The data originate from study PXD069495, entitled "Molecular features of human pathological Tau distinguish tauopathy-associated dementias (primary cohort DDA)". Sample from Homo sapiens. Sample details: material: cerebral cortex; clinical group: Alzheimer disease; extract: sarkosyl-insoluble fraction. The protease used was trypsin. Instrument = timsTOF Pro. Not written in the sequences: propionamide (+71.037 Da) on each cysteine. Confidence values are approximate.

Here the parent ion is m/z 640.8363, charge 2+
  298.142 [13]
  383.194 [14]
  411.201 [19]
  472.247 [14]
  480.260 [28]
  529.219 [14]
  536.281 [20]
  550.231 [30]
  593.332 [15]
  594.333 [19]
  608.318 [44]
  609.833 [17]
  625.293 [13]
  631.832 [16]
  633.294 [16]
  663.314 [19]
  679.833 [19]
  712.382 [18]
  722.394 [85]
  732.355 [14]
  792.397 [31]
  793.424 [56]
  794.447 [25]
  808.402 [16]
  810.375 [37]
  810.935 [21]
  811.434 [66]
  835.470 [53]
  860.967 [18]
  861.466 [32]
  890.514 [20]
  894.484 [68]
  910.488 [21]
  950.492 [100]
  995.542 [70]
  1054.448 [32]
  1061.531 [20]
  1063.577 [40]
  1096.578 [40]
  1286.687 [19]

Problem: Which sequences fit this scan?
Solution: SPTTTALCLFR
Confidence: 99%
Alternatives: none

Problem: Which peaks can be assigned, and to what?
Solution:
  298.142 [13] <unassigned>
  383.194 [14] <unassigned>
  411.201 [19] <unassigned>
  472.247 [14] <unassigned>
  480.260 [28] <unassigned>
  529.219 [14] <unassigned>
  536.281 [20] <unassigned>
  550.231 [30] <unassigned>
  593.332 [15] <unassigned>
  594.333 [19] <unassigned>
  608.318 [44] <unassigned>
  609.833 [17] <unassigned>
  625.293 [13] <unassigned>
  631.832 [16] <p-H2O++>
  633.294 [16] <unassigned>
  663.314 [19] <unassigned>
  679.833 [19] <unassigned>
  712.382 [18] <unassigned>
  722.394 [85] <y5>
  732.355 [14] <unassigned>
  792.397 [31] <unassigned>
  793.424 [56] <y6>
  794.447 [25] <unassigned>
  808.402 [16] <unassigned>
  810.375 [37] <unassigned>
  810.935 [21] <unassigned>
  811.434 [66] <unassigned>
  835.470 [53] <unassigned>
  860.967 [18] <unassigned>
  861.466 [32] <unassigned>
  890.514 [20] <unassigned>
  894.484 [68] <y7>
  910.488 [21] <unassigned>
  950.492 [100] <unassigned>
  995.542 [70] <y8>
  1054.448 [32] <unassigned>
  1061.531 [20] <unassigned>
  1063.577 [40] <unassigned>
  1096.578 [40] <y9>
  1286.687 [19] <unassigned>

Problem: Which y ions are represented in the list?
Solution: y5, y6, y7, y8 and y9.

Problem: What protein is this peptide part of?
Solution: Plexin-C1 (PLXNC1, O60486), residues 322 to 332.